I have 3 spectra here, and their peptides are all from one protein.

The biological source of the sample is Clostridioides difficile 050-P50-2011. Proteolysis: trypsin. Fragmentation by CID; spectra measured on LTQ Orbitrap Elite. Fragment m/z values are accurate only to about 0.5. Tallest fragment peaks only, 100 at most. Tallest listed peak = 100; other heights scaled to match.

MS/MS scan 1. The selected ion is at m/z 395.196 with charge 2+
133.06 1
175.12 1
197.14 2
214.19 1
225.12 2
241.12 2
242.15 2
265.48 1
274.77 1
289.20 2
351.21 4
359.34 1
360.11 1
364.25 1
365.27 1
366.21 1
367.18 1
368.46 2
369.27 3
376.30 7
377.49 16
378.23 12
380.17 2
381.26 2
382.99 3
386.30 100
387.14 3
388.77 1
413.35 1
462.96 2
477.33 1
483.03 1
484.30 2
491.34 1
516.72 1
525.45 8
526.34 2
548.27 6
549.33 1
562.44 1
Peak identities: 376.30 is y3; 548.27 is y5; 225.12 is b2-NH3; 386.30 is p-H2O++; 549.33 is y5 iso1
Proposed peptides:
1. QLGDSNR	confident, 98%

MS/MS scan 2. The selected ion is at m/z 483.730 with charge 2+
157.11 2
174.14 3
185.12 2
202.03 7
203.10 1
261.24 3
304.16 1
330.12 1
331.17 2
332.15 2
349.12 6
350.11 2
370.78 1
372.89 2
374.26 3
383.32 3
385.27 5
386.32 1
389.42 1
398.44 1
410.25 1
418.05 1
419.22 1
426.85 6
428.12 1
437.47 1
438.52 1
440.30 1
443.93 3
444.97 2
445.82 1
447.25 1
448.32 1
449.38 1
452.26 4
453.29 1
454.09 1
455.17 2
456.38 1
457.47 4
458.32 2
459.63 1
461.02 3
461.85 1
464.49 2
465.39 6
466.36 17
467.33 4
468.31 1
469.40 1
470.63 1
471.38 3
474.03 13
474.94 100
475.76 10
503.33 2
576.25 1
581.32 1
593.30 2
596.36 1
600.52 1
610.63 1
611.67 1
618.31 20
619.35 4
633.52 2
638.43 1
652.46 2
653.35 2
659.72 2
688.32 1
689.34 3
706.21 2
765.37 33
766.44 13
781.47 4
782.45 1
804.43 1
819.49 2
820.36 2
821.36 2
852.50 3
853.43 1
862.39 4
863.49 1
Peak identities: 261.24 is y2; 374.26 is y3; 503.33 is y4; 618.31 is y5; 765.37 is y6; 383.32 is y6++; 852.50 is y7; 426.85 is y7++; 202.03 is b2; 349.12 is b3; 331.17 is b3-H2O; 689.34 is b6-NH3; 174.14 is a2; 474.94 is p-H2O++; 350.11 is b3 iso1; 619.35 is y5 iso1; 766.44 is y6 iso1; 853.43 is y7 iso1
Proposed peptides:
1. NSFDEINK	confident, 99%

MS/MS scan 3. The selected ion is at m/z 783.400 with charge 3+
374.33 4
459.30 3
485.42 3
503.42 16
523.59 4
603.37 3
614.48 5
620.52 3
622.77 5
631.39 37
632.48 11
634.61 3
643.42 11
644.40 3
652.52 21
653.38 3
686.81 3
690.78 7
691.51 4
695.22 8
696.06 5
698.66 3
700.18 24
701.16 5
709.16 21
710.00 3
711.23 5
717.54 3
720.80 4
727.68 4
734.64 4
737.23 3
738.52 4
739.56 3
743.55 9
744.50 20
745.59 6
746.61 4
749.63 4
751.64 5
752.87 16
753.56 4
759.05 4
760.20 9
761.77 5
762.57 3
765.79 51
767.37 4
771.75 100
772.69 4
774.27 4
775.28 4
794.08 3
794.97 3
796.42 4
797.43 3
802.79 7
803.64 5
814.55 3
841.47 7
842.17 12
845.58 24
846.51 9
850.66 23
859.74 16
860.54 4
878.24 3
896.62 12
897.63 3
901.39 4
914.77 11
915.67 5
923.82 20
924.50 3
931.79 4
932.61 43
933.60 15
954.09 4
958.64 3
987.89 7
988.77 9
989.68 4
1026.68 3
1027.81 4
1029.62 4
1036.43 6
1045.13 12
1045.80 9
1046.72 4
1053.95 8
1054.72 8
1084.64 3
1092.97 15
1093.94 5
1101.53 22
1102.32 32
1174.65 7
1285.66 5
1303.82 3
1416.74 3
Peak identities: 374.33 is y3; 503.42 is y4; 631.39 is y5; 744.50 is y6; 845.58 is y7; 932.61 is y8; 1303.82 is y11; 459.30 is b4; 814.55 is b7; 958.64 is b9; 1416.74 is b13; 709.16 is b13++; 859.74 is b16++; 923.82 is b17++; 700.18 is b13-H2O++; 743.55 is b14-H2O++; 850.66 is b16-H2O++; 643.42 is b12-H2O++ or y11-H2O++; 652.52 is y11++ or b12++; 632.48 is y5 iso1; 745.59 is y6 iso1; 846.51 is y7 iso1; 933.60 is y8 iso1
Proposed peptides:
1. ELESNKLSGSEELSTLQENIK	confident, 99%

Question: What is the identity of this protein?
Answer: Chromosome partition protein Smc (smc, A0AB74R098).

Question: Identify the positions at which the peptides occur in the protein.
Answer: ELESNKLSGSEELSTLQENIK (341-361), QLGDSNR (879-885), NSFDEINK (899-906).

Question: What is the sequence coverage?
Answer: 36/1184 residues (3%).